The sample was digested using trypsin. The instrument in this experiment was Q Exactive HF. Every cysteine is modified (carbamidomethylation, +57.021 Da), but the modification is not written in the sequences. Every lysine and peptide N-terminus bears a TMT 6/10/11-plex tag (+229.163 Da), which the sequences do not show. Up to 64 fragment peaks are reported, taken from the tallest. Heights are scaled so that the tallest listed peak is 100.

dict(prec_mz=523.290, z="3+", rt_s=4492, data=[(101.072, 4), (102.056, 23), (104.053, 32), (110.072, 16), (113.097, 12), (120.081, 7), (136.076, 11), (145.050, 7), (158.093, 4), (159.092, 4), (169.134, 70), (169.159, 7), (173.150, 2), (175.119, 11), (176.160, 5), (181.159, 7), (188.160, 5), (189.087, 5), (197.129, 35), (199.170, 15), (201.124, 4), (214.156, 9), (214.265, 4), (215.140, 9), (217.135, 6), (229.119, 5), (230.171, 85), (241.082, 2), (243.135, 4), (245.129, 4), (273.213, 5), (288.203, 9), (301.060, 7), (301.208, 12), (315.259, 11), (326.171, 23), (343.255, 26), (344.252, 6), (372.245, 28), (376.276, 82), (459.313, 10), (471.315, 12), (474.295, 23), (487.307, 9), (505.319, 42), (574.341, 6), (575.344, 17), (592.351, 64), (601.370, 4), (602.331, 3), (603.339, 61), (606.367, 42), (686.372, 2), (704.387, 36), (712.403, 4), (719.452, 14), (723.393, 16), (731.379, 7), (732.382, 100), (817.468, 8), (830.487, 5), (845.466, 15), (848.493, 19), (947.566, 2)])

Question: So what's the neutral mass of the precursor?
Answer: 1566.848 Da, found by subtracting 1.00728 from the m/z and multiplying the difference by 3.

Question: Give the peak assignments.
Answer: {"732.382": "b4", "230.171": "intact tag", "376.276": "y1", "592.351": "y3", "603.339": "b3", "505.319": "y2", "704.387": "a4", "104.053": "imm M", "343.255": "b1", "102.056": "imm E", "474.295": "b2", "575.344": "a3", "723.393": "y4", "845.466": "b5", "315.259": "a1", "215.140": "int(EI-CO)", "487.307": "y2-H2O", "817.468": "a5", "574.341": "y3-H2O", "243.135": "int(EI)"}

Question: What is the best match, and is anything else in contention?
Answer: LMEEIMSEK
Confidence: 99%

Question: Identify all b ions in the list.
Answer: b1, b2, b3, b4 and b5.

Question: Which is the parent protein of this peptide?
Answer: Probable ATP-dependent RNA helicase DDX5 (Ddx5, Q61656), residues 332 to 340.

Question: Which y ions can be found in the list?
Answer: y1, y2, y3 and y4.